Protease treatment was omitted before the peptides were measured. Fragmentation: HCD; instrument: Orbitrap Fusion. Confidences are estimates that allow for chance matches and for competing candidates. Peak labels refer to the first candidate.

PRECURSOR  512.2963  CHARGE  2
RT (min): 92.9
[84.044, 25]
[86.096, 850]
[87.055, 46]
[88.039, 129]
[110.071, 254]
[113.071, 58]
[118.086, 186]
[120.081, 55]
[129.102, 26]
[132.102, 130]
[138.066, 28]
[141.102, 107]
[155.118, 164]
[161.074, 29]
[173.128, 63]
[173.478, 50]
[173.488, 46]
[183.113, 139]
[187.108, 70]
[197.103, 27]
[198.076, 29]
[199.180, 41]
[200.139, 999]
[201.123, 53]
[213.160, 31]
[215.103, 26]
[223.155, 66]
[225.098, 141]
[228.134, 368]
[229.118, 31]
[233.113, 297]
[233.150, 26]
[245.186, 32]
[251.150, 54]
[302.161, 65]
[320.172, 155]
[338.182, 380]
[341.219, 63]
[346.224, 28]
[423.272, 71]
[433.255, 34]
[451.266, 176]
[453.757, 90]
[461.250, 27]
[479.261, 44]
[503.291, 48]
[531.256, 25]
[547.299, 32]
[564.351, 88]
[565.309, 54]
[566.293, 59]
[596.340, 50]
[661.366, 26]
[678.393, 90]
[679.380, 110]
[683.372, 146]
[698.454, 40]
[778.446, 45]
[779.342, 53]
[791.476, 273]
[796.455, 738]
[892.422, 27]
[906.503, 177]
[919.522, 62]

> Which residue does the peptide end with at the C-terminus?
Valine, V.

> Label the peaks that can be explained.
y1 at 118.086; y2 at 233.113; y5 at 596.340; y6 at 683.372; y7 at 796.455; b2 at 228.134; b3 at 341.219; b5 at 565.309; b6 at 678.393; b7 at 791.476; b8 at 906.503; b8^2 at 453.757; y2-18 at 215.103; y7-18 at 778.446; b5-18 at 547.299; b6-17 at 661.366; a1 at 87.055; a2 at 200.139; p-18^2 at 503.291; int(LS-28) at 173.128; int(LS-18) at 183.113; int(SH-28) at 197.103; int(LS) at 201.123; int(HI-28) at 223.155; int(SH) at 225.098; int(LD) at 229.118; int(HI) at 251.150; int(LSH-18) at 320.172; int(LSH) at 338.182; int(ILSH) at 451.266; int(HILD) at 479.261; Imm-L/I at 86.096; Imm-D at 88.039; Imm-H at 110.071

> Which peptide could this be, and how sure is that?
1. NILSHILDV - very high

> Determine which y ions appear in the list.
y1, y2, y5, y6 and y7.

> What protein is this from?
Beclin 1-associated autophagy-related key regulator (ATG14, Q6ZNE5), residues 315 to 323.